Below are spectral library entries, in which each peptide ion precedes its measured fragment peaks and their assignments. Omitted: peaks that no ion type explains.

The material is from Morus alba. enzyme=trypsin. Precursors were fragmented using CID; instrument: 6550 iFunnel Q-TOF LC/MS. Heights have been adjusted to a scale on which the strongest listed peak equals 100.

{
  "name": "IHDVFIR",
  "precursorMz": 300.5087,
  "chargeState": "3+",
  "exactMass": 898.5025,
  "masses": [72.08, 86.10, 87.10, 110.07, 120.08, 158.09, 175.12, 218.14, 251.15, 288.20, 348.16, 366.18, 435.27, 437.25, 465.24, 612.31],
  "heights": [17, 39, 2, 10, 100, 11, 15, 8, 14, 66, 2, 30, 18, 2, 33, 7],
  "assignment": ["imm. V", "imm. L/I", "imm. L/I M+1", "imm. H", "imm. F", "y1-NH3+", "y1+", "y3++", "b2+", "y2+", "b3-H2O+", "b3+", "y3+", "a4+", "b4+", "b5+"]
}
Probability correct: 0.90